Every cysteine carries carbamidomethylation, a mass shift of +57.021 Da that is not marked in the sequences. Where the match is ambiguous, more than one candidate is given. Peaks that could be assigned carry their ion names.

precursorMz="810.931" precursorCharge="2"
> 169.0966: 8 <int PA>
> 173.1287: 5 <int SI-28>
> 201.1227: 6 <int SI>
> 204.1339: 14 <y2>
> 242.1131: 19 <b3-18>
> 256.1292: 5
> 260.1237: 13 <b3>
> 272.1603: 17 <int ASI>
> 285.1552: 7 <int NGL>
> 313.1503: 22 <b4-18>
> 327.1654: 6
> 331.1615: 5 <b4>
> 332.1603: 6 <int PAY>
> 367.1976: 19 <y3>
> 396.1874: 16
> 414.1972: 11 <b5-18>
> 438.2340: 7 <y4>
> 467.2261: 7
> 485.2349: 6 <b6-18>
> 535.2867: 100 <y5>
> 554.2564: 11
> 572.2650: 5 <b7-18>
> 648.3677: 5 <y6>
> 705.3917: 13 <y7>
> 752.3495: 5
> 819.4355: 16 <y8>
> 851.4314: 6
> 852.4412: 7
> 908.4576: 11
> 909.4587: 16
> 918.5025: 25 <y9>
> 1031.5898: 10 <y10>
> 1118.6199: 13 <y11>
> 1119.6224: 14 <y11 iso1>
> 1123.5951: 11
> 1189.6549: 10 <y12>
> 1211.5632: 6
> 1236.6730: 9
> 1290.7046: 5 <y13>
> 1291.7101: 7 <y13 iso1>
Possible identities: {"SATATASIVNGLPAYGK": "almost certain"}
Modified residues: none | Elemental formula: C71H117N19O24 | Calculated mass: 1619.8519 Da | Matched intensity: 77% | Bond coverage: 13 of 16 | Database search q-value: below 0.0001 | Stretches of unproven order: S1-T3, G16-K17

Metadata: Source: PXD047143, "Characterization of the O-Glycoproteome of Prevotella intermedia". The sample analysed here came from Prevotella intermedia ATCC 25611 = DSM 20706. Protease used: trypsin. Instrument for these spectra: Orbitrap Fusion Lumos.